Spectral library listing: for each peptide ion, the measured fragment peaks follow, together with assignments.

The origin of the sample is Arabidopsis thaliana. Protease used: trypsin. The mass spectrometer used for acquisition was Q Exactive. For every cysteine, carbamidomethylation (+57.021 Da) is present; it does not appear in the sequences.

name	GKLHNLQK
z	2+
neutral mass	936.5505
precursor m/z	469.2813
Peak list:
74.060 / 4
84.045 / 4 (Q-NH3 immonium)
84.081 / 36 (K-NH3 immonium)
86.097 / 5 (L/I immonium)
101.071 / 4 (Q immonium)
101.107 / 3 (K immonium)
102.055 / 3
110.072 / 14 (H immonium)
123.044 / 5
129.102 / 100 (y1-H2O)
129.112 / 4
130.086 / 26 (y1-NH3)
133.043 / 4
136.076 / 4
147.113 / 28 (y1)
169.097 / 4 (b2-NH3)
171.729 / 3
186.123 / 33 (b2)
210.025 / 27
237.608 / 3
240.134 / 5
251.149 / 5 (int LH)
252.109 / 4 (int HN)
258.145 / 10 (y2-NH3)
275.172 / 4 (y2)
278.932 / 5
280.927 / 4
281.197 / 11 (b3-H2O)
284.173 / 3
299.206 / 6 (b3)
320.182 / 3 (y5(2+))
340.714 / 4
365.193 / 13 (int LHN)
376.723 / 6 (y6(2+))
408.273 / 5 (a4)
436.270 / 3 (b4)
460.776 / 3
478.276 / 4 (int LHNL)
493.250 / 4 (int HNLQ)
502.297 / 15 (y4)
639.355 / 14 (y5)
752.440 / 12 (y6)
Posterior probability: 99%